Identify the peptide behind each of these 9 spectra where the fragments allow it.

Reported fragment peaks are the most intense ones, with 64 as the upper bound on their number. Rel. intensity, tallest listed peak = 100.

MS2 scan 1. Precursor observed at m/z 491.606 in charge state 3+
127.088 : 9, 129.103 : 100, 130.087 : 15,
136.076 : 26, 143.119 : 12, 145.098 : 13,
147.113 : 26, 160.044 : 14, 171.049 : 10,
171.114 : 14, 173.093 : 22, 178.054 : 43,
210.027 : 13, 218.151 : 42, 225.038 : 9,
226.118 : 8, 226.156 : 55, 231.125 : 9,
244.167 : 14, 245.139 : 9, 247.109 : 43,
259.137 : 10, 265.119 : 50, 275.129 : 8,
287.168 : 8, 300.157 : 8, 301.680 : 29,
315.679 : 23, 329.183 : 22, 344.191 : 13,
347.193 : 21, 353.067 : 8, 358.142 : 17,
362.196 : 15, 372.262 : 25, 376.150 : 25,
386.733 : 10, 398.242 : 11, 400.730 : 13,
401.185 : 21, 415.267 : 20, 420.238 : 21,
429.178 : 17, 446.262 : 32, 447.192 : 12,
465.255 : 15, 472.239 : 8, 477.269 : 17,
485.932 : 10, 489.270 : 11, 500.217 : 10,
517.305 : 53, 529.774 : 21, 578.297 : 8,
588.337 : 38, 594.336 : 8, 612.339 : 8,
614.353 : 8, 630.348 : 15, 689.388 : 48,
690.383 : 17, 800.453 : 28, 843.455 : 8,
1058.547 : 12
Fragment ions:
y1 147.113
y3 415.267
y7 843.455
b5 2+ 259.137
b6 630.348
b6 2+ 315.679
b7 2+ 344.191
b8 800.453
b8 2+ 400.730
b9 2+ 465.255
b10 1058.547
b10 2+ 529.774
b11 2+ 578.297
y1-H2O 129.103
y1-NH3 130.087
y3-NH3 398.242
b3-NH3 226.118
b4-H2O 362.196
b6-H2O 612.339
precursor-NH3 3+ 485.932
int. GLE 300.157
Sequences that fit: {"GGKHHLGLEEPK[+43.0058]K": "fairly confident"}
Intensity explained: 30%
Precursor neutral mass: 1471.796 Da
Order not shown by the fragments: G1-H5

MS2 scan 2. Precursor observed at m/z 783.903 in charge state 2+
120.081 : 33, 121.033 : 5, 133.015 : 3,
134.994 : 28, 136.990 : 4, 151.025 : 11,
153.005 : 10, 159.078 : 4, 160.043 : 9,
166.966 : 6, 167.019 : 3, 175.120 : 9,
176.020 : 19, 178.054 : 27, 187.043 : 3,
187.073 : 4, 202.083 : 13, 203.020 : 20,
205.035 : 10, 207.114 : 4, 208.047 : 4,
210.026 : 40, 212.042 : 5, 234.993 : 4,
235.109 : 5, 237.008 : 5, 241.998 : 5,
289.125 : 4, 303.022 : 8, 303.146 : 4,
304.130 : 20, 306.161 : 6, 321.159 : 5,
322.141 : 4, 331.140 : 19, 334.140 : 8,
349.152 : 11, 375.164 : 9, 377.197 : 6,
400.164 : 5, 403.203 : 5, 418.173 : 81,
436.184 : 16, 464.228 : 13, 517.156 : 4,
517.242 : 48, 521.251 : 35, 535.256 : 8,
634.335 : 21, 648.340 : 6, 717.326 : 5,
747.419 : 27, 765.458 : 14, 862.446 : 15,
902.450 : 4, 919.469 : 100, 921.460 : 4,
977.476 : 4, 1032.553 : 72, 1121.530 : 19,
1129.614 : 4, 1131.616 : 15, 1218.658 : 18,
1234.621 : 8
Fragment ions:
y1 175.120
y2 306.161
y3 377.197
y4 464.228
y5 521.251
y6 634.335
y7 747.419
y8 862.446
y9 919.469
y10 1032.553
y11 1131.616
y12 1218.658
b2 202.083
b3 349.152
b4 436.184
b5 535.256
b6 648.340
y9-NH3 902.450
b3-H2O 331.140
b4-H2O 418.173
b5-H2O 517.242
a3 321.159
int. SA 159.078
int. SF-CO 207.114
int. SF 235.109
int. SFS-H2O 304.130
int. SFS 322.141
immonium F 120.081
Sequences that fit: {"[+43.0058]-ASFSVLGDILGSAMR": "fairly confident"}
Intensity explained: 65%
Precursor neutral mass: 1565.791 Da
Order not shown by the fragments: A1-S2

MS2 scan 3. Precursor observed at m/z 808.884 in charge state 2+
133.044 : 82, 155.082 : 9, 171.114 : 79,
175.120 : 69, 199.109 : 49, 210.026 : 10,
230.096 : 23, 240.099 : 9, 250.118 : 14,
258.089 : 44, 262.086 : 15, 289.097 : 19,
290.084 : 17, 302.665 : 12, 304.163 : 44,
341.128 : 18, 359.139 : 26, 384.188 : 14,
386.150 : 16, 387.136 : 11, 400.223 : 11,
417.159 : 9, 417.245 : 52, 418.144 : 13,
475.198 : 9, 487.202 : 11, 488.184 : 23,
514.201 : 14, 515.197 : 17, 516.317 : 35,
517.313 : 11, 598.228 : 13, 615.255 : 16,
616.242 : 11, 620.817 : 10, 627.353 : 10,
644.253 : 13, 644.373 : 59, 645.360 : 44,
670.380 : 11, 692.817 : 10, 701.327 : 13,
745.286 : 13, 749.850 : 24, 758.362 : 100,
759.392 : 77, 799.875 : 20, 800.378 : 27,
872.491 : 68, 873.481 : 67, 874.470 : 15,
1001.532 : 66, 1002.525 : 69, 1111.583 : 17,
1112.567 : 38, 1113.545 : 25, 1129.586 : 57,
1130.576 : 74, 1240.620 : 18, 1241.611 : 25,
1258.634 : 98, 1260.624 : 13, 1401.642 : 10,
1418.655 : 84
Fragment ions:
y1 175.120
y2 304.163
y3 417.245
y4 516.317
y5 644.373
y7 872.491
y8 1001.532
y9 1129.586
y10 1258.634
y11 1418.655
y12 2+ 758.362
b2 199.109
b3 359.139
b4 488.184
b5 616.242
b6 745.286
y3-NH3 400.223
y5-NH3 627.353
y9-H2O 1111.583
y9-NH3 1112.567
y10-H2O 1240.620
y10-NH3 1241.611
y10-H2O 2+ 620.817
y11-NH3 1401.642
y11-NH3 2+ 701.327
y12-NH3 2+ 749.850
b3-H2O 341.128
b5-H2O 598.228
a2 171.114
precursor-H2O 2+ 799.875
precursor-NH3 2+ 800.378
int. C[+57.0215]Q[+0.9840]-CO 262.086
int. C[+57.0215]Q[+0.9840] 290.084
int. PC[+57.0215]Q[+0.9840] 387.136
int. C[+57.0215]Q[+0.9840]Q 418.144
int. PC[+57.0215]Q[+0.9840]Q 515.197
immonium C(cam) 133.044
Sequences that fit: {"TPC[+57.0215]Q[+0.9840]QELDQVLER": "leaning", "TPC[+57.0215]QQ[+0.9840]ELDQVLER": "doubtful"}
Localization is not certain.
Precursor neutral mass: 1615.753 Da

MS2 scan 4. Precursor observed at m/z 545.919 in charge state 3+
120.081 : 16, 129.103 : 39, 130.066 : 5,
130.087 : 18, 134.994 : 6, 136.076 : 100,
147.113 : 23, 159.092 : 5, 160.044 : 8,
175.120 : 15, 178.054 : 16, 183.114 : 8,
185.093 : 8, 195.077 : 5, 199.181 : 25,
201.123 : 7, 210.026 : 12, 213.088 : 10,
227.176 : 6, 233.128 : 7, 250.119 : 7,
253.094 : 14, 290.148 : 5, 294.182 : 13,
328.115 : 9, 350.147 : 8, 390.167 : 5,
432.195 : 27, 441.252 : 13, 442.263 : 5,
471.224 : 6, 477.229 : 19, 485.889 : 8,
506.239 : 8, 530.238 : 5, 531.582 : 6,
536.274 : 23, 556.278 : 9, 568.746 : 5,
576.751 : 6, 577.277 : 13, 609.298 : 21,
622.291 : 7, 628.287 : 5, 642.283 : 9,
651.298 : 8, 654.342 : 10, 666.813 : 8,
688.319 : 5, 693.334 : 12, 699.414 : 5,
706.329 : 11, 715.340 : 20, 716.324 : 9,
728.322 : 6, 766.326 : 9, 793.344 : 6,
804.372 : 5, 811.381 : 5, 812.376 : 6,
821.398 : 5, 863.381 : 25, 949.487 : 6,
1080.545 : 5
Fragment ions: none made
Sequences that fit: no confident match
Precursor neutral mass: 1634.735 Da

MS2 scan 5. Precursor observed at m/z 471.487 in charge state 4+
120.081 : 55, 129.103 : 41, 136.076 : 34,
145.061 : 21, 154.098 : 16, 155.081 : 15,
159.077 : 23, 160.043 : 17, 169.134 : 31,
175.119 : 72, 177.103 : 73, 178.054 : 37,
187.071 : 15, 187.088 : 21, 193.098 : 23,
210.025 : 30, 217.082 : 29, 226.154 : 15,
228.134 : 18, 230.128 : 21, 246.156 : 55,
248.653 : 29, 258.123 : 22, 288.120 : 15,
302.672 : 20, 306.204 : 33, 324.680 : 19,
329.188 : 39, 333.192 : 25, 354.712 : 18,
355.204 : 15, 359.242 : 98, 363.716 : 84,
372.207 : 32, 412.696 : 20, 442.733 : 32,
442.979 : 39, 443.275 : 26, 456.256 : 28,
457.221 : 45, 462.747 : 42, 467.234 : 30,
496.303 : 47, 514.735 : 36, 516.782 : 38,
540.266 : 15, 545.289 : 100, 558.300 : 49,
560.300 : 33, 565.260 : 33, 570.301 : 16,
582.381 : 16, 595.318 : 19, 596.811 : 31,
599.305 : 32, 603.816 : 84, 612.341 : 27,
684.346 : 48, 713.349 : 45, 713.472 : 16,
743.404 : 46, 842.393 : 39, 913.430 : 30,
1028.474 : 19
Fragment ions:
y1 175.119
y2 246.156
y3 359.242
y4 496.303
y4 2+ 248.653
y5 599.305
y6 713.349
y7 842.393
y8 913.430
y8 2+ 457.221
y9 1028.474
y9 2+ 514.735
y10 2+ 565.260
b5 558.300
y7-H2O 2+ 412.696
a2 145.061
precursor-NH3 4+ 467.234
int. TDA 288.120
int. GTRK 443.275
Sequences that fit: {"DGTRKPVTDAENCHLAR": "confident"}
Intensity explained: 34%
Precursor neutral mass: 1881.919 Da
Order not shown by the fragments: D1-K5, P6-V7

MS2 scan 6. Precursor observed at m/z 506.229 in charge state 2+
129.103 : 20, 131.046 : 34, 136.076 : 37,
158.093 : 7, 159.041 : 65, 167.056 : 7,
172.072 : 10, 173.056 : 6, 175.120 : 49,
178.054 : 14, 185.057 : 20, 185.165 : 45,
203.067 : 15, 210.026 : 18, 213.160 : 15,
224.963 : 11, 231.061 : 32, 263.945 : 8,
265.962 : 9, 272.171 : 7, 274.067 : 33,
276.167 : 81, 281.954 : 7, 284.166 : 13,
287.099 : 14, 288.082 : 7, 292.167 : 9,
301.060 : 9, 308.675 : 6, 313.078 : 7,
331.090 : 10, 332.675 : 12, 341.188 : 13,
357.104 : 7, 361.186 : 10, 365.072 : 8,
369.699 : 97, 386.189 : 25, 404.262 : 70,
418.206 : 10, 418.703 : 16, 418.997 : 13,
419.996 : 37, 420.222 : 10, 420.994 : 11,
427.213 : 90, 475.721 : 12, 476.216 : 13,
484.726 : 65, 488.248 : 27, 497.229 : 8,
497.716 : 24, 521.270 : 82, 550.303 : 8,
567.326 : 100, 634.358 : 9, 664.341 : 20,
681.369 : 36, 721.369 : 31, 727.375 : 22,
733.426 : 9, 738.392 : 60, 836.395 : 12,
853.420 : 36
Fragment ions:
y1 175.120
y2 276.167
y3 404.262
y4 567.326
y4 2+ 284.166
y5 681.369
y5 2+ 341.188
y6 738.392
y6 2+ 369.699
y7 853.420
y7 2+ 427.213
b1 159.041
b2 274.067
b3 331.090
y1-NH3 158.093
y4-NH3 550.303
y5-NH3 664.341
y5-NH3 2+ 332.675
y6-NH3 721.369
y6-NH3 2+ 361.186
y7-NH3 836.395
y7-H2O 2+ 418.206
y7-NH3 2+ 418.703
b3-H2O 313.078
a1 131.046
precursor-H2O 2+ 497.229
precursor-NH3 2+ 497.716
int. GN 172.072
int. DG 173.056
int. DGN 287.099
int. YK 292.167
immonium Y 136.076
Sequences that fit: {"[+43.0058]-DDGNYKTR": "fairly confident"}
Intensity explained: 63%
Precursor neutral mass: 1010.443 Da
Order not shown by the fragments: none

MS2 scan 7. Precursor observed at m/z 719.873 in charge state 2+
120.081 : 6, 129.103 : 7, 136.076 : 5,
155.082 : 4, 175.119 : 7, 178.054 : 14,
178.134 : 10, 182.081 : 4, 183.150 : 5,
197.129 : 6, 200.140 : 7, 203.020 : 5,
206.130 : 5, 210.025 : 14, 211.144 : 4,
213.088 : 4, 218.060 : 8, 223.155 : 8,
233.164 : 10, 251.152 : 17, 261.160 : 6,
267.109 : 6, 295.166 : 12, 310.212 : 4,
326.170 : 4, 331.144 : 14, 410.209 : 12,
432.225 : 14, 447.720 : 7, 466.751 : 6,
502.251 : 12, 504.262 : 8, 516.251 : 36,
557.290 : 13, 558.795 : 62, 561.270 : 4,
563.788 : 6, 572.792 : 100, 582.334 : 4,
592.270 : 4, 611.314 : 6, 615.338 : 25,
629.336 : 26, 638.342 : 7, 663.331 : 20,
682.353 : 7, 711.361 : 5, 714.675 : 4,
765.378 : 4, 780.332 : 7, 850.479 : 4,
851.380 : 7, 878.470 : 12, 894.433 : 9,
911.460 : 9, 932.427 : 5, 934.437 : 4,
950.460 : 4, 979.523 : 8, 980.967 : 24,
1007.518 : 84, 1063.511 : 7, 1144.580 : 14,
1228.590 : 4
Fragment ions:
y1 182.081
y2 295.166
y3 432.225
y4 561.270
y9 2+ 557.290
y10 1228.590
y11 2+ 663.331
b2 211.144
b3 326.170
b5 611.314
b7 765.378
b8 878.470
b9 1007.518
b9 2+ 504.262
b10 1144.580
b10 2+ 572.792
b11 2+ 629.336
b10-H2O 2+ 563.788
a2 183.150
a8 850.479
a9 979.523
precursor-NH3 2+ 711.361
int. GP 155.082
int. PD 213.088
int. HL-CO 223.155
int. HL 251.152
int. EH 267.109
immonium Y 136.076
Sequences that fit: {"LPDERGPLEHLY": "confident"}
Intensity explained: 51%
Precursor neutral mass: 1437.731 Da
Order not shown by the fragments: E4-R5, G6-P7

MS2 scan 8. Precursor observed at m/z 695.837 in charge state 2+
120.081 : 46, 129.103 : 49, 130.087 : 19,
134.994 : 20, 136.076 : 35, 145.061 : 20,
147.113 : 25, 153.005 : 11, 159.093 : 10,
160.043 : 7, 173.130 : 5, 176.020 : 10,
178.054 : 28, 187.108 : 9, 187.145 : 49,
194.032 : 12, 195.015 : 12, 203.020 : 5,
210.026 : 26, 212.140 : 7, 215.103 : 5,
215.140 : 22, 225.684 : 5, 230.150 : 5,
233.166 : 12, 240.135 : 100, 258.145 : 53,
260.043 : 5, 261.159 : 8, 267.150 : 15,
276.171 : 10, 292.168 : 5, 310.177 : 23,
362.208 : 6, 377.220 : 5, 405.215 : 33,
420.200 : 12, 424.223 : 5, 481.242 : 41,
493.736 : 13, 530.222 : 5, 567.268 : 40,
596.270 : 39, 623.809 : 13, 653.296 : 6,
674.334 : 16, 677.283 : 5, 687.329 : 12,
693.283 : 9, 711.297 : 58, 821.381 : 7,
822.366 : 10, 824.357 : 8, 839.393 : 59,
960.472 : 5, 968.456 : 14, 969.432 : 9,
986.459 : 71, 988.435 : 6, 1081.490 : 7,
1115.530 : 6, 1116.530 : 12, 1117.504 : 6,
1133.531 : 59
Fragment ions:
y1 147.113
y2 310.177
y3 424.223
y4 481.242
y5 596.270
y6 711.297
y7 839.393
y7 2+ 420.200
y8 986.459
y8 2+ 493.736
y9 1133.531
y9 2+ 567.268
y10 2+ 623.809
b1 145.061
b2 258.145
b3 405.215
b9 1081.490
y1-H2O 129.103
y1-NH3 130.087
y2-H2O 292.168
y6-H2O 693.283
y7-H2O 821.381
y7-NH3 822.366
y8-H2O 968.456
y8-NH3 969.432
y9-H2O 1115.530
b2-H2O 240.135
a2 230.150
a3 377.220
precursor-NH3 2+ 687.329
int. IF-CO 233.166
int. IF 261.159
int. FK 276.171
immonium F 120.081
immonium Y 136.076
Sequences that fit: {"[+43.0058]-TIFFKDDGNYK": "fairly confident"}
Intensity explained: 73%
Precursor neutral mass: 1389.659 Da
Order not shown by the fragments: none

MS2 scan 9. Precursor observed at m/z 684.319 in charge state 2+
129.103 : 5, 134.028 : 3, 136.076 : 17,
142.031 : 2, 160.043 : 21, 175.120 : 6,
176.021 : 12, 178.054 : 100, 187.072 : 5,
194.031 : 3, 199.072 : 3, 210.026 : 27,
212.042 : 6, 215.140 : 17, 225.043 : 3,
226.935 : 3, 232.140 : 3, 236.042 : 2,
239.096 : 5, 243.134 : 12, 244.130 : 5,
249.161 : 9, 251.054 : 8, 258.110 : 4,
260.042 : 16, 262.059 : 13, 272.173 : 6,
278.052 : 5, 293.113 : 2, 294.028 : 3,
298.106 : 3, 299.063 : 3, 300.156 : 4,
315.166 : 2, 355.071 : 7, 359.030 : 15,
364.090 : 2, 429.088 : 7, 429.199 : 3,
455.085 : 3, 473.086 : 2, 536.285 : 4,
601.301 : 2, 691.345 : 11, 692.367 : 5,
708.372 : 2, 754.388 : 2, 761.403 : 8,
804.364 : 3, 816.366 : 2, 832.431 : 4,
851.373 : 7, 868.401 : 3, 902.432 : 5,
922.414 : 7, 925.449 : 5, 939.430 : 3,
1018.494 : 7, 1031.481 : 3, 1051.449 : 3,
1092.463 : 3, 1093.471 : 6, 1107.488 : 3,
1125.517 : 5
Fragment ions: none made
Sequences that fit: not identified
Precursor neutral mass: 1366.623 Da

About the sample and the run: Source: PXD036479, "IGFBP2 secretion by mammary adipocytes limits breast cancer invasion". Sample species: Homo sapiens. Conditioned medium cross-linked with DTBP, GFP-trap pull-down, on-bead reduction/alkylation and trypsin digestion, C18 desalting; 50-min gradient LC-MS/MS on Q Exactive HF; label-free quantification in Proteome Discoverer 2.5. Experimental condition: material: conditioned medium; extract: GFP-trap immunoprecipitation after DTBP cross-linking. Proteins were subjected to digestion with trypsin. Measured on Q Exactive HF (HCD).